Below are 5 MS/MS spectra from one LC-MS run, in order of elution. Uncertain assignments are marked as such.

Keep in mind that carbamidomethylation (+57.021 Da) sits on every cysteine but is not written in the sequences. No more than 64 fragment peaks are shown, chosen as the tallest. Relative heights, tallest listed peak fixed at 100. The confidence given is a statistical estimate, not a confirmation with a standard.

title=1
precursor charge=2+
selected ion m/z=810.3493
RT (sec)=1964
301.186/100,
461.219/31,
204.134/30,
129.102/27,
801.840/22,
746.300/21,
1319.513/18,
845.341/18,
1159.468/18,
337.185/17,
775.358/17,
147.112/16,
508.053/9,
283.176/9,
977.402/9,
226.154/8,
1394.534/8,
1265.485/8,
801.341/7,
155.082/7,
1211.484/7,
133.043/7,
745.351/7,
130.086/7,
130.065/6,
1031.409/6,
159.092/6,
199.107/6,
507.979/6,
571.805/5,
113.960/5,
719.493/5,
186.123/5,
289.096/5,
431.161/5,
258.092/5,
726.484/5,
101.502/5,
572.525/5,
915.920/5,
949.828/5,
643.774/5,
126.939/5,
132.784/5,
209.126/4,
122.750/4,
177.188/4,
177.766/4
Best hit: KPECQSDWQCPGK
How sure: almost certain, 99%
Error: -1.7 ppm | Intensity explained: 80% | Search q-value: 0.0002
Peak identities: 129.102 y1-H2O, 130.086 y1-NH3, 133.043 Imm-C(cam), 147.112 y1, 155.082 internal PG, 159.092 Imm-W, 186.123 y2-H2O, 204.134 y2, 209.126 b2-NH3, 226.154 b2, 258.092 internal CP, 283.176 y3-H2O, 289.096 internal CQ, 301.186 y3, 337.185 b3-H2O, 461.219 y4, 746.300 y12^2+, 775.358 y6, 801.341 parent-H2O^2+, 801.840 parent-NH3^2+, 845.341 b7, 977.402 y8, 1031.409 b8, 1159.468 b9, 1265.485 y10, 1319.513 b10, 1394.534 y11

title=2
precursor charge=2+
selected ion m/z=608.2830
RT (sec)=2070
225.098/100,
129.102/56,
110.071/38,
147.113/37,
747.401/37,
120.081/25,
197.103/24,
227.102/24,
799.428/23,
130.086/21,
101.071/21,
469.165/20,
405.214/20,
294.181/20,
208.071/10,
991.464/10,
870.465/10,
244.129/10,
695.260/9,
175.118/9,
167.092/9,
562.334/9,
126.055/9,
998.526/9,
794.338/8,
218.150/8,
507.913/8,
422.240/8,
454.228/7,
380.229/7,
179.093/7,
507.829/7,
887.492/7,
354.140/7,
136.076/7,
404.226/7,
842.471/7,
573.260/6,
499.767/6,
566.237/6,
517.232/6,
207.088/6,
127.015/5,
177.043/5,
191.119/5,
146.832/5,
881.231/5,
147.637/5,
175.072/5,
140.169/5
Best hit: no confident match

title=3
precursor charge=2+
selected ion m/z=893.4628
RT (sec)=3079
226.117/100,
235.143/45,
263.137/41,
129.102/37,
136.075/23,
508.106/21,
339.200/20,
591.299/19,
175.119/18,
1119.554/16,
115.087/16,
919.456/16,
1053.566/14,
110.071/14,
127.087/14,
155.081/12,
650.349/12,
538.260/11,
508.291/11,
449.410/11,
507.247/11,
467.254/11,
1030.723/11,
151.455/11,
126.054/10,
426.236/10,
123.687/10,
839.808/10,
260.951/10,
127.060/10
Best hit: no confident match

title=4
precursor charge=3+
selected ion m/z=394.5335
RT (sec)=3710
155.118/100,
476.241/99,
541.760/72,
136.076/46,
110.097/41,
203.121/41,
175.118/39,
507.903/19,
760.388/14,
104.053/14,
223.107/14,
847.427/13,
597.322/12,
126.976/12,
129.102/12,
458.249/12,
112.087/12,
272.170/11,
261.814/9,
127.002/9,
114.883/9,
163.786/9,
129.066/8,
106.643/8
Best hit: VMSSYRWPR
How sure: almost certain, 99%
Error: -2.1 ppm | Intensity explained: 58% | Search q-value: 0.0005
Peak identities: 104.053 Imm-M, 112.087 Imm-R-NH3, 136.076 Imm-Y, 175.118 y1, 203.121 a2, 272.170 y2, 458.249 y3, 476.241 y7^2+, 541.760 y8^2+, 597.322 y4-NH3, 760.388 y5-NH3

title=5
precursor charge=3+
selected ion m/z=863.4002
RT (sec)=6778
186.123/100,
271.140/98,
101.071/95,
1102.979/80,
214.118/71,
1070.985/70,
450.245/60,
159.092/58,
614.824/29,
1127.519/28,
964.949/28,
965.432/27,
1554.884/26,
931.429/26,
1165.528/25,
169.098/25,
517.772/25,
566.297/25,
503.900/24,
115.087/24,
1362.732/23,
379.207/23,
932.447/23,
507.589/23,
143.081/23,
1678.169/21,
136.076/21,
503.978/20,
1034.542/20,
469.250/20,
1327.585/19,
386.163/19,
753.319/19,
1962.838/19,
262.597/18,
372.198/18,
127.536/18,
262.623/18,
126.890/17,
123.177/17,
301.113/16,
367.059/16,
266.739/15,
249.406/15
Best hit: AAQLPDMPLEELGQQVDCDRM(ox)R
How sure: about even, 60%
Peak identities: 101.071 Imm-Q, 115.087 a2, 143.081 b2, 271.140 b3, 753.319 y5, 931.429 y15^2+

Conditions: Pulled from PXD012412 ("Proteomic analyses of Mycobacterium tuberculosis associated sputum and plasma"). The study's record names Mycobacterium tuberculosis and Homo sapiens. Conditions of this sample: extract: FASP tryptic digest. Cleaved with trypsin. Run on Q Exactive, fragmented with HCD.